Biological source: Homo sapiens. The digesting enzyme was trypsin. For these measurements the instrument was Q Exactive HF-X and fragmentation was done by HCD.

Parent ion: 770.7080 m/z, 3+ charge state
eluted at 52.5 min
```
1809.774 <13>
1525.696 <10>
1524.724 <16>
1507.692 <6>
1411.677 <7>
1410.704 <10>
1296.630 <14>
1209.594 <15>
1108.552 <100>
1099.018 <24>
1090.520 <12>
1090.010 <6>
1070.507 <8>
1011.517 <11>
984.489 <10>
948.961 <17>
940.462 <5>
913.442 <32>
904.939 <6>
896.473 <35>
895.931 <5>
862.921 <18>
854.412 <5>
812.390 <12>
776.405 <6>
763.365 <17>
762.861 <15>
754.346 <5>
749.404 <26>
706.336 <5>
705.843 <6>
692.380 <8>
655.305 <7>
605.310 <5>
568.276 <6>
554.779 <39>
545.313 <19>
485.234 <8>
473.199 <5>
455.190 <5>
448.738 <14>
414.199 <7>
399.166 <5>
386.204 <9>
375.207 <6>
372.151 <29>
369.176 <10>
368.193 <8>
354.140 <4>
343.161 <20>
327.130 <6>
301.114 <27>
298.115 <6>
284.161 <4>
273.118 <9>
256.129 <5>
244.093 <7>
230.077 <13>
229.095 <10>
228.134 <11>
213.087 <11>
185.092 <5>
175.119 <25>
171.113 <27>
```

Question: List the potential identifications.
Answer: IGGDAATTVNNSTPDFGFGGQKR (very strong)

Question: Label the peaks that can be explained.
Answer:
175.119: y1
545.313: y5
692.380: y6
749.404: y7
375.207: y7^2
896.473: y8
448.738: y8^2
1108.552: y10
554.779: y10^2
1209.594: y11
605.310: y11^2
1296.630: y12
705.843: y13^2
1524.724: y14
762.861: y14^2
812.390: y15^2
862.921: y16^2
913.442: y17^2
948.961: y18^2
984.489: y19^2
1070.507: y21^2
1099.018: y22^2
171.113: b2
228.134: b3
343.161: b4
414.199: b5
485.234: b6
1507.692: y14-NH3
754.346: y14-NH3^2
854.412: y16-NH3^2
904.939: y17-NH3^2
940.462: y18-NH3^2
1090.010: y22-H2O^2
568.276: b7-H2O
386.204: a5
185.092: internal PD-CO
213.087: internal PD
229.095: internal NN
230.077: internal GGD
244.093: internal GDA
301.114: internal GGDA
763.365: y14^2+i
1090.520: y22-H2O^2+i

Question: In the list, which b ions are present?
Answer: b2, b3, b4, b5 and b6.

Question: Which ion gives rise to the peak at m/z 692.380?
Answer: The signal at m/z 692.380 is annotated y6: the last 6 residues (FGGQKR), charge 1+.

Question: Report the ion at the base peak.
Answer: For m/z 1108.552, the assignment is y10: the last 10 residues (PDFGFGGQKR), charge 1+.

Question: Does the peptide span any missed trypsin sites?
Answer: The sequence shows 1: after K22.